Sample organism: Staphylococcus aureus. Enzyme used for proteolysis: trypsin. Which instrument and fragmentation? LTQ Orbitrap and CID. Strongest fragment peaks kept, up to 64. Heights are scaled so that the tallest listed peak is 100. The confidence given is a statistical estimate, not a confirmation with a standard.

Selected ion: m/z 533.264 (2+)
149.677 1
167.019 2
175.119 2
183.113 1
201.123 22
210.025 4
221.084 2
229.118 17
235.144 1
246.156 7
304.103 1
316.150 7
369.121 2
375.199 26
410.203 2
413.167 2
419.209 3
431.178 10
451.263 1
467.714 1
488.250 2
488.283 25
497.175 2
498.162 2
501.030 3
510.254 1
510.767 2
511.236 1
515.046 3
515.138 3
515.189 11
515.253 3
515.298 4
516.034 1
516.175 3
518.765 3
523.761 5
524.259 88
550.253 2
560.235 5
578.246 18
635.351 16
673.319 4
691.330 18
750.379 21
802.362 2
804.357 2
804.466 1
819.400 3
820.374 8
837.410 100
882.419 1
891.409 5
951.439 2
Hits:
#1 DLSDFIEAR, 0.99
Mods: none; Calculated monoisotopic mass: 1064.5138 Da; Intensity explained: 85%; Backbone bonds with an ion: 7 of 8; Species: Staphylococcus aureus; Residues the ladder does not order: D1-L2
Ion assignments: 175.12 y1 | 201.12 a2 | 229.12 b2 | 246.16 y2 | 316.15 b3 | 375.20 y3 | 410.20 y7-H2O 2+ | 413.17 b4-H2O | 419.21 y7 2+ | 431.18 b4 | 488.28 y4 | 524.26 p-H2O 2+ | 550.25 a5 | 560.24 b5-H2O | 578.25 b5 | 635.35 y5 | 673.32 b6-H2O | 691.33 b6 | 750.38 y6 | 802.36 b7-H2O | 819.40 y7-H2O | 820.37 b7 | 837.41 y7 | 891.41 b8